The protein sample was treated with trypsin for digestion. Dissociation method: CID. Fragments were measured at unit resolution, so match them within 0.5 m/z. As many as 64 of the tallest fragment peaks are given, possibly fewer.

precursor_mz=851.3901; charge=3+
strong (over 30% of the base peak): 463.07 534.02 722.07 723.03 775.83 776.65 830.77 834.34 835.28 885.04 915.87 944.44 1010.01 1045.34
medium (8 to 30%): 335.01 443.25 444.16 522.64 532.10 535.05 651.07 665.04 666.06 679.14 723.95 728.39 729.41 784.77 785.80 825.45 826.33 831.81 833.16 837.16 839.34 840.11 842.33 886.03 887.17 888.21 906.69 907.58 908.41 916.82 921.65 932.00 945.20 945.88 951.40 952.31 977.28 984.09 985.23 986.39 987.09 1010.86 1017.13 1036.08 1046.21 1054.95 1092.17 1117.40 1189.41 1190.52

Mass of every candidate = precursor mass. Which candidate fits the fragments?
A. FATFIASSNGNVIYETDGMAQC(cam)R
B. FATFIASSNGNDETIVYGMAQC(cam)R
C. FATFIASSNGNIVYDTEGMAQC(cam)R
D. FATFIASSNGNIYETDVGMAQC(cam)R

B - FATFIASSNGNDETIVYGMAQC(cam)R.

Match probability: 99%
Interpreted peaks: 335.01 [y2], 463.07 [y3], 534.02 [y4], 665.04 [y5], 722.07 [y6], 885.04 [y7], 984.09 [y8], 951.40 [y17(2+)], 987.09 [y18(2+)], 651.07 [b6], 728.39 [b14(2+)], 784.77 [b15(2+)], 834.34 [b16(2+)], 915.87 [b17(2+)], 944.44 [b18(2+)], 1010.01 [b19(2+)], 1045.34 [b20(2+)], 1189.41 [b22(2+)], 775.83 [b15-H2O(2+)], 535.05 [y4 iso1], 886.03 [y7 iso1]